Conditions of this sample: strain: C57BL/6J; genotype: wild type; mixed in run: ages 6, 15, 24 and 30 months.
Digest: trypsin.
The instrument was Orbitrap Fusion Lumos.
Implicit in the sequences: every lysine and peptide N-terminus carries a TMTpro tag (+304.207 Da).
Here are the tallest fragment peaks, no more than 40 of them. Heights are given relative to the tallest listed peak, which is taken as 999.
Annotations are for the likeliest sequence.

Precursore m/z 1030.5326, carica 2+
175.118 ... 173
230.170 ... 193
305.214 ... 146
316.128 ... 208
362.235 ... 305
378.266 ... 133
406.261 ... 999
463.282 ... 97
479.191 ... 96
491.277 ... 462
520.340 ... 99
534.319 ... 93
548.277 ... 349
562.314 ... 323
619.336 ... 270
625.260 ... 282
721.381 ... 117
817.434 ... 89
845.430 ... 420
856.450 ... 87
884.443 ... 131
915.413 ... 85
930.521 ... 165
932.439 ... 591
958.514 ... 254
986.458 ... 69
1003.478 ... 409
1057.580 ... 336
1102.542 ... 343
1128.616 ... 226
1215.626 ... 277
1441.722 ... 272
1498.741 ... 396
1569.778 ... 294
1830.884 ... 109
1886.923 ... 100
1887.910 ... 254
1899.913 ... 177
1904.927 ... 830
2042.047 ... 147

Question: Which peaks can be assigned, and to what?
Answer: 175.118 is y1 | 305.214 is tag ion | 362.235 is b1 | 463.282 is a2 | 491.277 is b2 | 534.319 is a3 | 548.277 is y6 | 562.314 is b3 | 619.336 is b4 | 817.434 is a6 | 845.430 is b6 | 915.413 is y10-NH3 | 930.521 is a7 | 932.439 is y10 | 958.514 is b7 | 986.458 is y11-NH3 | 1003.478 is y11 | 1057.580 is b8 | 1102.542 is y12 | 1128.616 is b9 | 1215.626 is y13 | 1441.722 is y15 | 1498.741 is y16

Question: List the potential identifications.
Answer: GEAGPEIVAPSAEGTAGSR (confidence 99%)

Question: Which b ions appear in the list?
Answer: b1, b2, b3, b4, b6, b7, b8 and b9.

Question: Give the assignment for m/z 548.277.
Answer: Assignment for m/z 548.277: y6, i.e. the last 6 residues (GTAGSR), charge 1+.